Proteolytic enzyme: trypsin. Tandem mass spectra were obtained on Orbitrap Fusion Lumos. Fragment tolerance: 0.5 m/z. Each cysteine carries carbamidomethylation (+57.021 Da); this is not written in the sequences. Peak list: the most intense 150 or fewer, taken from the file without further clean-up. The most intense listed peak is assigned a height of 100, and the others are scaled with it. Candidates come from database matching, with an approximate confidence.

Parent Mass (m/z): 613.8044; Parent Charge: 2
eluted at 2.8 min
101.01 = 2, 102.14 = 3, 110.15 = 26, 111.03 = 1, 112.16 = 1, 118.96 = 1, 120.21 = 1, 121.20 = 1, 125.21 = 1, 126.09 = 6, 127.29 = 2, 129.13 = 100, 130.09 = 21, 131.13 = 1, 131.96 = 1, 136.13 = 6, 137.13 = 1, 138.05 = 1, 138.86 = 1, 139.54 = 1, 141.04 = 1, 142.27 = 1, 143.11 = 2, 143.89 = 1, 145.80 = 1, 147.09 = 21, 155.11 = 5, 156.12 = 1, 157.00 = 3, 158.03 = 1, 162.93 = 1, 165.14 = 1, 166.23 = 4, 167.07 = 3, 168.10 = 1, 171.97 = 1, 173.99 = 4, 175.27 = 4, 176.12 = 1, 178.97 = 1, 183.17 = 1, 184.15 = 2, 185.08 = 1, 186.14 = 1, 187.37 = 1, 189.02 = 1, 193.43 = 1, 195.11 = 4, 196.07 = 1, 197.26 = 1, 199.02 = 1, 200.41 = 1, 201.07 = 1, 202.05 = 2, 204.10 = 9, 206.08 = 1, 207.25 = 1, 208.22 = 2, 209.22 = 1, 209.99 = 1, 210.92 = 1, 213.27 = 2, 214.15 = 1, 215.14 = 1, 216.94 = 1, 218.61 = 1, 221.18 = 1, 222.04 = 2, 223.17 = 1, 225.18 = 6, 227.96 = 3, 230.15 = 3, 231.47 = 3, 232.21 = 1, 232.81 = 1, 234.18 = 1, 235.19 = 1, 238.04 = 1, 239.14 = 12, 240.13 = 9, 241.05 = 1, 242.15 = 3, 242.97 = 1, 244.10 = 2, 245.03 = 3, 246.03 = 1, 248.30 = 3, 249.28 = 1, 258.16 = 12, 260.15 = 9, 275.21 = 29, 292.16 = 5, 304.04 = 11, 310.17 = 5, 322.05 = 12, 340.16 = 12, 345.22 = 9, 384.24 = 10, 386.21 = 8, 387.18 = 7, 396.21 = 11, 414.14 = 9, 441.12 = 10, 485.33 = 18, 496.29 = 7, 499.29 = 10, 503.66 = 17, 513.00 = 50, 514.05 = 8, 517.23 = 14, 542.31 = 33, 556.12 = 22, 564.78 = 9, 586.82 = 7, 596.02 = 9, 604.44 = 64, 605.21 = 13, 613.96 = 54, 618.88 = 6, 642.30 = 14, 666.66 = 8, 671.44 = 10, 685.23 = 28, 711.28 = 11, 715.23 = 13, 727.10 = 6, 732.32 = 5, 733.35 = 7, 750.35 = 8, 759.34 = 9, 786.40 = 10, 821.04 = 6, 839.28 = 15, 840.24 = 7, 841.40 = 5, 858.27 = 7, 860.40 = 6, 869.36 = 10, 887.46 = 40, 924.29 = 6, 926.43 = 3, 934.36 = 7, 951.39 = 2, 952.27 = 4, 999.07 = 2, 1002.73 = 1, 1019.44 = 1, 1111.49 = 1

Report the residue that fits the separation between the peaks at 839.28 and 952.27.
The gap is 112.99, which matches leucine or isoleucine (L/I), residue mass 113.08.

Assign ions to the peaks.
147.09 -> y1; 275.21 -> y2; 542.31 -> y5; 671.44 -> y6; 786.40 -> y7; 887.46 -> y8; 513.00 -> y9++; 340.16 -> b3; 441.12 -> b4; 556.12 -> b5; 685.23 -> b6; 839.28 -> b8; 952.27 -> b9; 129.13 -> y1-H2O; 258.16 -> y2-NH3; 322.05 -> b3-H2O; 934.36 -> b9-H2O; 604.44 -> prec-H2O++; 110.15 -> imm. H; 840.24 -> b8 isotope

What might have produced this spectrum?
DSHTDEPGIKK
Reliability: confident